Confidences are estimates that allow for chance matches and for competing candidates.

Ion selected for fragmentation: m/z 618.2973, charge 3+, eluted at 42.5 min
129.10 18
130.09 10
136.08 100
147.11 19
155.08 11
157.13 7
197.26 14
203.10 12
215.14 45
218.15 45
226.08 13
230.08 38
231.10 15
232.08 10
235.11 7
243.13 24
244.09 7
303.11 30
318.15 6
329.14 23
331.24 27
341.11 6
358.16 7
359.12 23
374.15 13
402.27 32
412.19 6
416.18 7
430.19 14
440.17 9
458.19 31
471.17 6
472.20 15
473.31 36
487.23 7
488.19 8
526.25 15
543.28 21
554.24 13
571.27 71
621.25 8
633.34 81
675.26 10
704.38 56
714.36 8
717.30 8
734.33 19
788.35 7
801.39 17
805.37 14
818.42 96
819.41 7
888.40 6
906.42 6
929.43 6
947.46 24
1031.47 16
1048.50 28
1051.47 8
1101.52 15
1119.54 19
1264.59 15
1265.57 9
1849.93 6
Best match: IEDNVYATENAC[Carbamidomethyl]AAIAK
Est. probability: 0.99
Calculated monoisotopic mass: 1851.8673 Da | Mass error: +1.5 ppm | Share of listed intensity explained: 83% | Bond coverage: 15 of 16 | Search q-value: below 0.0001 | Taxon: Sordaria macrospora | Precursor neutral mass: 1851.870 Da
Fragment assignments:
* 136.08 = immonium Y
* 818.42 = y8
* 633.34 = y6
* 571.27 = b5
* 704.38 = y7
* 218.15 = y2
* 215.14 = a2
* 230.08 = int(DN)
* 473.31 = y5
* 402.27 = y4
* 458.19 = int(EDNV)
* 303.11 = int(AC[Carbamidomethyl]A)
* 1048.50 = y10
* 331.24 = y3
* 243.13 = b2
* 947.46 = y9
* 359.12 = int(EDN)
* 329.14 = int(DNV)
* 543.28 = a5
* 1119.54 = y11
* 147.11 = y1
* 734.33 = b6
* 801.39 = y8-NH3
* 231.10 = int(TE)
* 1264.59 = y12-H2O
* 472.20 = b4
* 805.37 = b7
* 374.15 = int(AC[Carbamidomethyl]AA)
* 226.08 = int(EN-H2O)
* 554.24 = b5-NH3
* 203.10 = int(TE-CO)
* 130.09 = y1-NH3
* 232.08 = int(AC[Carbamidomethyl])
* 717.30 = b6-NH3
* 358.16 = b3
* 788.35 = b7-NH3
* 235.11 = int(YA)
* 416.18 = int(ATEN)
* 244.09 = int(EN)
* 341.11 = int(EDN-H2O)
* 906.42 = b8

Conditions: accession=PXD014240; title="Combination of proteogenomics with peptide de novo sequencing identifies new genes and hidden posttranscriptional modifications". organism=Sordaria macrospora. The sample: strain: R19027 (wild type); genotype: wild type; genome: PRJNA391581; material: mycelium; time: 7 days; medium: BMM liquid medium; method: trypsin digestion, pH 8. Proteins were cut into peptides with trypsin.